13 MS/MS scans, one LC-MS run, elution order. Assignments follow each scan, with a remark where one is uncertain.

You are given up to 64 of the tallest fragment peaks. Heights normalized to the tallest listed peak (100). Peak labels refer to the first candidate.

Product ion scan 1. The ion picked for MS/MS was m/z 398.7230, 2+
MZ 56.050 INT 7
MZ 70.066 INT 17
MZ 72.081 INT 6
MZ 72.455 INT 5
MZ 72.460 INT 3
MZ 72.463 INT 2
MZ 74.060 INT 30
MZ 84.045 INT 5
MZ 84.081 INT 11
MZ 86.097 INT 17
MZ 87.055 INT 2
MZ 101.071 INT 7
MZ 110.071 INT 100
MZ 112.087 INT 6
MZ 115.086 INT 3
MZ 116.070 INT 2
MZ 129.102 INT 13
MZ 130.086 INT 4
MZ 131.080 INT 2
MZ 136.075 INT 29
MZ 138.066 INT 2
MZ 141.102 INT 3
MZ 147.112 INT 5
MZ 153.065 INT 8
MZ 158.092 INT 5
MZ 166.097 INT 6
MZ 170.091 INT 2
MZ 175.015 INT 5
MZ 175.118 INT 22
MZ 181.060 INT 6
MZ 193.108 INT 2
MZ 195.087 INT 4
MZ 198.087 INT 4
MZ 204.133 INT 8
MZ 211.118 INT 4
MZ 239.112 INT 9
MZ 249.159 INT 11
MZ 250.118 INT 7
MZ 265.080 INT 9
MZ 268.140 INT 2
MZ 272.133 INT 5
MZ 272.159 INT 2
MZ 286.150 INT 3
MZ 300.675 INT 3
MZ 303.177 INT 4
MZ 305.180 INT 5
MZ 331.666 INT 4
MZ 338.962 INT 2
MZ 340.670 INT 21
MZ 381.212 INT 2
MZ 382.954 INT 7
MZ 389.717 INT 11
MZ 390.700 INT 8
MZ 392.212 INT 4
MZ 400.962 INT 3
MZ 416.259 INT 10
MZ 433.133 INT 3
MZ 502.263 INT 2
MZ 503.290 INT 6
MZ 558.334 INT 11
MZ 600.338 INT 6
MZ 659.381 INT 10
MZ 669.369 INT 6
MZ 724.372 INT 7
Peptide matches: not identified
Precursor neutral mass: 795.431 Da

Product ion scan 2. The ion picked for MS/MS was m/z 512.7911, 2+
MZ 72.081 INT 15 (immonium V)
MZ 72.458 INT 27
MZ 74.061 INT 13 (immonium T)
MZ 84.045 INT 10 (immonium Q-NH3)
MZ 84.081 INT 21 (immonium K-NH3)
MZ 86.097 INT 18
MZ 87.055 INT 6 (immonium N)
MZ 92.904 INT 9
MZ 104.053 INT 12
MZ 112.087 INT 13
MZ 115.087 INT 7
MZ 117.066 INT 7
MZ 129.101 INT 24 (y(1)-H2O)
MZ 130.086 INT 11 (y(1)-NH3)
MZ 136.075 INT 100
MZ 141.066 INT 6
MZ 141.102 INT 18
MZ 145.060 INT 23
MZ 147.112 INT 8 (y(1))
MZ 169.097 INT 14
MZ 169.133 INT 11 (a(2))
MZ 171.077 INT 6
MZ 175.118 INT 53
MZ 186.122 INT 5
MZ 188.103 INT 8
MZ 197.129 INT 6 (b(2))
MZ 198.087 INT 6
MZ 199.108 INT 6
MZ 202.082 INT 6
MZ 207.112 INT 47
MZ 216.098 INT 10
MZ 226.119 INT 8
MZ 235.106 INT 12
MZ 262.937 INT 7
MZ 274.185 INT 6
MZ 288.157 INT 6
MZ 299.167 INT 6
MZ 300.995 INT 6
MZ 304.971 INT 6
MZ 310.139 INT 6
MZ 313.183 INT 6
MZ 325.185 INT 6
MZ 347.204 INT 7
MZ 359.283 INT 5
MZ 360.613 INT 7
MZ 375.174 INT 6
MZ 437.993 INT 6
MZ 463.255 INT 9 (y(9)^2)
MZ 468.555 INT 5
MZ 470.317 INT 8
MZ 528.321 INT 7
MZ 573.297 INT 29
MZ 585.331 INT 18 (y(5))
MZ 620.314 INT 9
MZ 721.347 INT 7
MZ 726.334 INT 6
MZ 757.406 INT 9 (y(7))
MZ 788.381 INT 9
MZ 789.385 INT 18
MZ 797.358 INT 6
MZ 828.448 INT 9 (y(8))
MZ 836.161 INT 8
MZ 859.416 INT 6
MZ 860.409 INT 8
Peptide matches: {"VPAATPVQNK": "favoured"}
Precursor neutral mass: 1023.568 Da

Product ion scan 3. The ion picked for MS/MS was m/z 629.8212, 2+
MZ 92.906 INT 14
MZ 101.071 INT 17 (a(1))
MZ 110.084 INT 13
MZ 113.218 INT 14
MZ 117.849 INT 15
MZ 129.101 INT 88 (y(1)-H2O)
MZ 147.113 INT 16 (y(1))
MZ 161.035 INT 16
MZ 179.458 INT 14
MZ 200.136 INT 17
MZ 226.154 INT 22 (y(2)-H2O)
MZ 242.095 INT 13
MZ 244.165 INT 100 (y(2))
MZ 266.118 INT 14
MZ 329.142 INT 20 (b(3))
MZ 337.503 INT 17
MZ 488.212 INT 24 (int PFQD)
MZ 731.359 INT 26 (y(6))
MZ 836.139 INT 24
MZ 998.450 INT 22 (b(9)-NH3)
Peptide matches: {"QEAAKPFQDPK": "favoured"}
Precursor neutral mass: 1257.628 Da

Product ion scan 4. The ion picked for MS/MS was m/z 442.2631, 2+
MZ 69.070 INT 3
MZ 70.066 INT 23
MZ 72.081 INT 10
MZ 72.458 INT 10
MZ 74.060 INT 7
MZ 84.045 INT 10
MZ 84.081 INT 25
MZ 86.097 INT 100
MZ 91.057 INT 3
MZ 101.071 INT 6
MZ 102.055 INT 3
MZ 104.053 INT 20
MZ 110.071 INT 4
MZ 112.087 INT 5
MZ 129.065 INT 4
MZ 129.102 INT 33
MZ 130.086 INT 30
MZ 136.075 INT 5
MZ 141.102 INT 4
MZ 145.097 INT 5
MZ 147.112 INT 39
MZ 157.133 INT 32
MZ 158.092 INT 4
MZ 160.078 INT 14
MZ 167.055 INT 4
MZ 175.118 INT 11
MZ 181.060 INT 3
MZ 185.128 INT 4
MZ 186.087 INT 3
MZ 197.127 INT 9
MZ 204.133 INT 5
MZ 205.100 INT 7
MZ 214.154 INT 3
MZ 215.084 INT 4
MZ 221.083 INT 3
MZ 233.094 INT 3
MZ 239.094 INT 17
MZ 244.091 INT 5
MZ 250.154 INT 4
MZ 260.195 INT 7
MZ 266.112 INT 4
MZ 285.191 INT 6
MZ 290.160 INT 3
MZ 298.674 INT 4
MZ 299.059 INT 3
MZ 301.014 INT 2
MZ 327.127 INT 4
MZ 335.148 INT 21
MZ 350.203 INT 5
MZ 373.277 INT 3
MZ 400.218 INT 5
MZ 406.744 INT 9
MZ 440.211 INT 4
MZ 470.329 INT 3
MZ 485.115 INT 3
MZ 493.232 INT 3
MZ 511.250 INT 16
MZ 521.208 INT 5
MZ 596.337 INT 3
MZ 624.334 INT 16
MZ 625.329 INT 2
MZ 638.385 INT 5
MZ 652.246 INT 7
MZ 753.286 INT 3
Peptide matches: none found
Precursor neutral mass: 882.512 Da

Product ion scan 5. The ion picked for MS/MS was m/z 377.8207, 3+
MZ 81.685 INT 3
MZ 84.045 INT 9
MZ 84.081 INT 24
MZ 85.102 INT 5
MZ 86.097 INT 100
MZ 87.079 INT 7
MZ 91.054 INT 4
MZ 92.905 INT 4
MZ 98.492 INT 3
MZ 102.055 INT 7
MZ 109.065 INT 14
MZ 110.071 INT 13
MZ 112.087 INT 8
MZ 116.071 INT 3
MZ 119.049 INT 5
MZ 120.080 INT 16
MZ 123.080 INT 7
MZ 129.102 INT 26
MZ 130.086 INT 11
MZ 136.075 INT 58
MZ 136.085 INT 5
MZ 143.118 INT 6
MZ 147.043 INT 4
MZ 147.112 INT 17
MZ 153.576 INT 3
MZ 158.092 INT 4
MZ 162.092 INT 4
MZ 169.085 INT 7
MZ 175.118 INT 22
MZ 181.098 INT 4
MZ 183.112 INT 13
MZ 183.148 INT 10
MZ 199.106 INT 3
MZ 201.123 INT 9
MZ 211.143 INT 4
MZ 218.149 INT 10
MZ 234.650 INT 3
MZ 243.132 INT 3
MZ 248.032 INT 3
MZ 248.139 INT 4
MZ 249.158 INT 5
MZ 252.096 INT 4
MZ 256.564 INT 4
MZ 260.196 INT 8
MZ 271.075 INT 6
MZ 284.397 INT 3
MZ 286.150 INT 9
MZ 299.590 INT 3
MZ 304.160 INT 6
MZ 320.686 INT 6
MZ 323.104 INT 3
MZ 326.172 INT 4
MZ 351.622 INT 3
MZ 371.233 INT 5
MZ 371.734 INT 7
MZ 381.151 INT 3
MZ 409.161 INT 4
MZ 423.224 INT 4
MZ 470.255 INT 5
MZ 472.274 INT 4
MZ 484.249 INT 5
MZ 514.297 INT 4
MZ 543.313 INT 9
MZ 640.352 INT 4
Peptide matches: unknown
Precursor neutral mass: 1130.440 Da

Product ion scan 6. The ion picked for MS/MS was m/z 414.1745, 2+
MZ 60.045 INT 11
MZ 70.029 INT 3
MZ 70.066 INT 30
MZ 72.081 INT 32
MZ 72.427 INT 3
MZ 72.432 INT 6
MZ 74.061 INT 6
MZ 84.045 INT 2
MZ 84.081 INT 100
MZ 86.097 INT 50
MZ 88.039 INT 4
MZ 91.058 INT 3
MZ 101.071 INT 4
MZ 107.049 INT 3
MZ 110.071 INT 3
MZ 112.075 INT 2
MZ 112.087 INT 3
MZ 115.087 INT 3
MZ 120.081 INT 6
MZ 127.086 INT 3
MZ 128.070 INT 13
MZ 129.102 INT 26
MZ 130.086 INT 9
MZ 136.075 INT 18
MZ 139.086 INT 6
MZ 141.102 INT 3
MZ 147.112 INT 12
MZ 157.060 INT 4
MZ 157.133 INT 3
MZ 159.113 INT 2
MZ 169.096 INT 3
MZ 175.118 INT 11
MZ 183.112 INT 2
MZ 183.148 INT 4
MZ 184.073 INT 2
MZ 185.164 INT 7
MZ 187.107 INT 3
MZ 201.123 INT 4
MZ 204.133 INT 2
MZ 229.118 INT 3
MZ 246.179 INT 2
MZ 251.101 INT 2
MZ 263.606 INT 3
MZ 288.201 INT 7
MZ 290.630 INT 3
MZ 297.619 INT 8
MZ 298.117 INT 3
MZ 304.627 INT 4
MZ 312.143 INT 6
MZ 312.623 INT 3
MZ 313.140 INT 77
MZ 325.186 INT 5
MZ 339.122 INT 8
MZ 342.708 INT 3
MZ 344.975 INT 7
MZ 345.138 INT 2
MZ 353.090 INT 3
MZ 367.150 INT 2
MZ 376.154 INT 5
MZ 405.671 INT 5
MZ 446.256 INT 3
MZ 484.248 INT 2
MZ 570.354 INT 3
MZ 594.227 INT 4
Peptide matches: no reliable match
Precursor neutral mass: 826.334 Da

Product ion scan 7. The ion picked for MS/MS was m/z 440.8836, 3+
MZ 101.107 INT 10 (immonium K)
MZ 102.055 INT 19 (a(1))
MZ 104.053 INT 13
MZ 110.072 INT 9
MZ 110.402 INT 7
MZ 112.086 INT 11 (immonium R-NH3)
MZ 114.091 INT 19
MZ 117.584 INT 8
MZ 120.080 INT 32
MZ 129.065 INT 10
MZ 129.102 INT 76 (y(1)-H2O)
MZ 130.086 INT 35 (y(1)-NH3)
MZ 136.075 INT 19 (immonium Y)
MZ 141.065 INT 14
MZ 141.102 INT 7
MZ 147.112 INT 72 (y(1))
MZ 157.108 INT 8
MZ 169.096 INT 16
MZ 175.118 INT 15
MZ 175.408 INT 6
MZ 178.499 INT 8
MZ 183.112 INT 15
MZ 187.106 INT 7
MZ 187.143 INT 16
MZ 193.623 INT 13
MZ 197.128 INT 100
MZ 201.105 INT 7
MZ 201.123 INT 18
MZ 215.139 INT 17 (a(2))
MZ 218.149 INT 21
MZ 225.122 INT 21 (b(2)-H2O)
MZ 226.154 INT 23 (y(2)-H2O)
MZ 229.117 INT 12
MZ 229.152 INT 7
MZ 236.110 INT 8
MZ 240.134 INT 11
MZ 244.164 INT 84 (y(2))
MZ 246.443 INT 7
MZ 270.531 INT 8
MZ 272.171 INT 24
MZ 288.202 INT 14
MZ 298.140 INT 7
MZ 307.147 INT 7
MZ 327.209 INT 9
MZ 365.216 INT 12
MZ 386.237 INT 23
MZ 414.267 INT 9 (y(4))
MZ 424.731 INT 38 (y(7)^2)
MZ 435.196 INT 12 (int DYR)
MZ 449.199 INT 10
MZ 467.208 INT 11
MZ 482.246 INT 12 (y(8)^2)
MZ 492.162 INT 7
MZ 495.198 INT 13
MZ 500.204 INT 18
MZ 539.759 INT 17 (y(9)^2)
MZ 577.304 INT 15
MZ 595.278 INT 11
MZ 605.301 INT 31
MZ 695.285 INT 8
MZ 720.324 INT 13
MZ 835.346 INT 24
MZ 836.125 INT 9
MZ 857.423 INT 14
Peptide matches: {"ELDDYRDVAPK": "secure"}
Explained intensity: 40%
Backbone bonds with an ion: 6 of 10
Protein: Trehalose synthase (treT, A0A0K2GH21)
Precursor neutral mass: 1319.629 Da

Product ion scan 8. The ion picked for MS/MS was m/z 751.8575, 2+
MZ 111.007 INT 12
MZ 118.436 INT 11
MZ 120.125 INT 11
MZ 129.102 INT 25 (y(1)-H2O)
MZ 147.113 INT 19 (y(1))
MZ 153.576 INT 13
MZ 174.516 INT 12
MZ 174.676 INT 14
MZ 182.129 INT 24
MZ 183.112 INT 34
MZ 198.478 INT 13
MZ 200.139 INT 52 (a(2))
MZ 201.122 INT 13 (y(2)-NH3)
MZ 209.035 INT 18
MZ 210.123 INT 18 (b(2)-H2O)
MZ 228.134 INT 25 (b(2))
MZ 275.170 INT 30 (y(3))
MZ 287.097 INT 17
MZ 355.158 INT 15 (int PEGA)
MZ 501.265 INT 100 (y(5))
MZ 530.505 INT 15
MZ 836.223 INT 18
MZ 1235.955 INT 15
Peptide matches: {"QVEEGTGMGIPEGAK": "favoured"}
Precursor neutral mass: 1501.700 Da

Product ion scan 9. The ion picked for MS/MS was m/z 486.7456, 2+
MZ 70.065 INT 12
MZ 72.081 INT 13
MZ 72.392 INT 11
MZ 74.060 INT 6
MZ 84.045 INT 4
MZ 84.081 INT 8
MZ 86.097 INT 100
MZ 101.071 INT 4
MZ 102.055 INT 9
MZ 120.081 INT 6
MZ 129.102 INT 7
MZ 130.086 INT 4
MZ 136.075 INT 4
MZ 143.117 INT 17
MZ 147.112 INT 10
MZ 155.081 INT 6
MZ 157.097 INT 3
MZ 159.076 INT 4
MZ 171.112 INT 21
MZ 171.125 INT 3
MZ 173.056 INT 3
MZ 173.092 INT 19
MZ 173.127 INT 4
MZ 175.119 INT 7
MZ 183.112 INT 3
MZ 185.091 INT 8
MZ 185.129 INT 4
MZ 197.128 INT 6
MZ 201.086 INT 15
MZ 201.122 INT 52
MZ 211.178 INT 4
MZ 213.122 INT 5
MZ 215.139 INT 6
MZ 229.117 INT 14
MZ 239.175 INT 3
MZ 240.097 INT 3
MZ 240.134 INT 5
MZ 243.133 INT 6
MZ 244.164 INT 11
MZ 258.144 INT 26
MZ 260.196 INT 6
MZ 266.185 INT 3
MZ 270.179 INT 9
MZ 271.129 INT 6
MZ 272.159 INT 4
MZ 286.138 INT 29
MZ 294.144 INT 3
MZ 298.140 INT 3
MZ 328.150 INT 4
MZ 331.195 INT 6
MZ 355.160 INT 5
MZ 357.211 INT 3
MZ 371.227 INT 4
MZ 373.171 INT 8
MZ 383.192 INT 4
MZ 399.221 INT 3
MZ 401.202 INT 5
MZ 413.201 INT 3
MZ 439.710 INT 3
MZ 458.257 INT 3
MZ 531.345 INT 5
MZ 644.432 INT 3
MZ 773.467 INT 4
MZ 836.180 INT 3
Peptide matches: no confident match
Precursor neutral mass: 971.477 Da

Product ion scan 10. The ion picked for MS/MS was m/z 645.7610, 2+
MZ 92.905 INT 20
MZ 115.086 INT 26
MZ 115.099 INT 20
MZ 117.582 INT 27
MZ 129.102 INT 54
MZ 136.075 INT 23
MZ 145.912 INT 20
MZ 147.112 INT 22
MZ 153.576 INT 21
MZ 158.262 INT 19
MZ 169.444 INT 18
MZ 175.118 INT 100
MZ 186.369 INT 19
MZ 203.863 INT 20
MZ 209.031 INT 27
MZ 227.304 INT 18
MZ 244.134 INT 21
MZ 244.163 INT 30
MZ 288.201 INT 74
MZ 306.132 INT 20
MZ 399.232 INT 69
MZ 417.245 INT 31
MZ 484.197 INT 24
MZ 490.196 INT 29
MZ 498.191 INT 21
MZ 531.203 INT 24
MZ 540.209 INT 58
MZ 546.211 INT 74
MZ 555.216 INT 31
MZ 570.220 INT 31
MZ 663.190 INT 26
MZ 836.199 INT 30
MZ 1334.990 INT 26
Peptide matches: no reliable match
Precursor neutral mass: 1289.507 Da

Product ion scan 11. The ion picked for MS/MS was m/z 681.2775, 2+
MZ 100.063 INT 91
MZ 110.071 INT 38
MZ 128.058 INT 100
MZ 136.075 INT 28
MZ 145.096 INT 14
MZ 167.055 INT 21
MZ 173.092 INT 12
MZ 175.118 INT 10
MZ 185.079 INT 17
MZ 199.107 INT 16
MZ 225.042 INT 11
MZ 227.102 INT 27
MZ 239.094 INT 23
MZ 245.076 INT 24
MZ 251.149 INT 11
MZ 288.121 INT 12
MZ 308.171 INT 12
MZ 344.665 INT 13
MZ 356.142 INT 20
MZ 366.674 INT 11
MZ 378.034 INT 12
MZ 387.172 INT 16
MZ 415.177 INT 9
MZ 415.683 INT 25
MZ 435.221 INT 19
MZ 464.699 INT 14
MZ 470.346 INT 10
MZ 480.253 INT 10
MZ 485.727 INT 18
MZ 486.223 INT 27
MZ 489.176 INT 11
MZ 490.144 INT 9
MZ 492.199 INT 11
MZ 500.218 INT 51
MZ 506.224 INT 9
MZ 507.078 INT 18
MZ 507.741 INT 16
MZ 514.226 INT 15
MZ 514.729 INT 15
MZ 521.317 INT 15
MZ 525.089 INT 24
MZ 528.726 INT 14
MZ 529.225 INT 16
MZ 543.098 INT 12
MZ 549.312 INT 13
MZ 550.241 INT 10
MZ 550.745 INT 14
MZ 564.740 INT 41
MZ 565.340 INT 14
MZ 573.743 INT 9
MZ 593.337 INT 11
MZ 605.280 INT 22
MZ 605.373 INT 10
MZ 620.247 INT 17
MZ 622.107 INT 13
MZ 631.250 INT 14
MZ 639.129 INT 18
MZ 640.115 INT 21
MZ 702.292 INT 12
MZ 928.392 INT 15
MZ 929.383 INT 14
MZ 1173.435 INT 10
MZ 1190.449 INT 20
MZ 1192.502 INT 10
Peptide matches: none found
Precursor neutral mass: 1360.540 Da

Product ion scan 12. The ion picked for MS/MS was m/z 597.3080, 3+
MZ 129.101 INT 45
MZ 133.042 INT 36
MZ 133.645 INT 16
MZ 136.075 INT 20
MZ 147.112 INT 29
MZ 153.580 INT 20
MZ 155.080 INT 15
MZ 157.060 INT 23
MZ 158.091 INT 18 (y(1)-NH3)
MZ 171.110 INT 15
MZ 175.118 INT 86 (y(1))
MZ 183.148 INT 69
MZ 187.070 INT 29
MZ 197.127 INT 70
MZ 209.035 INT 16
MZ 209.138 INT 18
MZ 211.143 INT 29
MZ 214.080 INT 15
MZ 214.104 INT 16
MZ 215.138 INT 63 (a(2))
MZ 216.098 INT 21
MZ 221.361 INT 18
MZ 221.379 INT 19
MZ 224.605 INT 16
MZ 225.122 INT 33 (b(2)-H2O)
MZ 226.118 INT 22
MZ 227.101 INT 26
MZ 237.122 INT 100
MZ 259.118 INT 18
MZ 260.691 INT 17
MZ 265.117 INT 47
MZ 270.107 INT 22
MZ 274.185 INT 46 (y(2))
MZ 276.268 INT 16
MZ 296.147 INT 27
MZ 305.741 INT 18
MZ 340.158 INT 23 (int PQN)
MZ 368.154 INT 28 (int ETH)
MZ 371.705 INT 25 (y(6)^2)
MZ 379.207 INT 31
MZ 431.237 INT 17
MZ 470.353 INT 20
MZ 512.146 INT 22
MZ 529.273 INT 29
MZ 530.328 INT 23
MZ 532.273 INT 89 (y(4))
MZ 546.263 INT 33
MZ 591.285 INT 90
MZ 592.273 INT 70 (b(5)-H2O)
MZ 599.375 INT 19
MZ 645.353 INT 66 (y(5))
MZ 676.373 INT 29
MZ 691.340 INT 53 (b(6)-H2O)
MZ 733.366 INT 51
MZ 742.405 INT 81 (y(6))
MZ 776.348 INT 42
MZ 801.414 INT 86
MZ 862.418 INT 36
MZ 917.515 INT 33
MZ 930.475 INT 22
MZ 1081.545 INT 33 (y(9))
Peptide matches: {"EIETHVPQNPIEEVR": "favoured"}
Precursor neutral mass: 1788.902 Da

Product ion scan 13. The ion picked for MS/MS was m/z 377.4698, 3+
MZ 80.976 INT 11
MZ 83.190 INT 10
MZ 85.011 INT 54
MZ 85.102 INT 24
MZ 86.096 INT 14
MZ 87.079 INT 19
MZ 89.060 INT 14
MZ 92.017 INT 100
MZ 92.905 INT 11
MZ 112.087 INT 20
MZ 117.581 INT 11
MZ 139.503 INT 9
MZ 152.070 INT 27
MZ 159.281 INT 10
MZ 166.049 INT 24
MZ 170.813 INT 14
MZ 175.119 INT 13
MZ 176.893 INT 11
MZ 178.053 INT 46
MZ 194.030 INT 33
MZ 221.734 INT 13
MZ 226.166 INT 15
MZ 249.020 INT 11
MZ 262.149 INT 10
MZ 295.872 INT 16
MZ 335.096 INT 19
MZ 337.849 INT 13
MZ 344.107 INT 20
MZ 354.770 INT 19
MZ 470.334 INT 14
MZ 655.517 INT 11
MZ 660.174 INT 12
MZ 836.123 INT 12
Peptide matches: unassigned
Precursor neutral mass: 1129.388 Da

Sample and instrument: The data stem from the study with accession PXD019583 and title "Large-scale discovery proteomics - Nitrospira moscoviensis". Taxon: Nitrospira moscoviensis. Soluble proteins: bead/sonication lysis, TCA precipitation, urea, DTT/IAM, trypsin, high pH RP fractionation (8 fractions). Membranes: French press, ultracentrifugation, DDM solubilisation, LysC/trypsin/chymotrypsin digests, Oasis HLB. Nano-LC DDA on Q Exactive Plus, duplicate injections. Recorded for this sample: run type: fraction series; strain: M-1; genome: NZ_CP011801.1; material: cells; medium: NOB mineral salts medium with nitrite; setting: membrane bioreactor, steady state; extract: soluble protein fraction, high pH reversed-phase fractionated; fraction: high pH fraction 2. Cleaved with trypsin.